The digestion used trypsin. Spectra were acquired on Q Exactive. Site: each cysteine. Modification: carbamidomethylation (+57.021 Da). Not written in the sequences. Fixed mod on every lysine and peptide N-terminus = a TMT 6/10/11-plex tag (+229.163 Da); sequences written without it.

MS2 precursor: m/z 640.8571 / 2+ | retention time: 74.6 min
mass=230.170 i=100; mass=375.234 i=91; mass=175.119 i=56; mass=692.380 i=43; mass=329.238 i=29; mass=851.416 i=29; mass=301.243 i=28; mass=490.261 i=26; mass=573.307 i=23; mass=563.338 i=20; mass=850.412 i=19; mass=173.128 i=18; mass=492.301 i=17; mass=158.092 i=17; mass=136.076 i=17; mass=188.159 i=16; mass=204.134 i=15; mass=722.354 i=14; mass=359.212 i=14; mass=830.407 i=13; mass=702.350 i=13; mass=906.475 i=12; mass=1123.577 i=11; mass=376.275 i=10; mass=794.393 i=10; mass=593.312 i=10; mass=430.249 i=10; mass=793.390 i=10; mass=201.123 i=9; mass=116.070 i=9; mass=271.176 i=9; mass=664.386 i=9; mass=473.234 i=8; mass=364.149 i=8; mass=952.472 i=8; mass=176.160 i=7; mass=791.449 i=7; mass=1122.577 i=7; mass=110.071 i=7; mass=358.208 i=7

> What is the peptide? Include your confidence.
1) VYAEVN[Deamidated]SLR - confident

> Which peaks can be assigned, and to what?
y1	175.119
y3	375.234
y4	490.261
y8	952.472
b1	329.238
b2	492.301
b3	563.338
b4	692.380
b5	791.449
b6	906.475
y1-17	158.092
y2-17	271.176
y3-17	358.208
y4-17	473.234
a1	301.243
a4	664.386
internal-SL-28	173.128
internal-SL	201.123
internal-YAE	364.149
imm Y	136.076
cleaved tag	230.170

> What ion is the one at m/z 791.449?
For m/z 791.449, the assignment is b5: the first 5 residues (VYAEV), charge 1+.

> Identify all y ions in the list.
y1, y3, y4 and y8.

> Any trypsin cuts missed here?
No missed cleavages.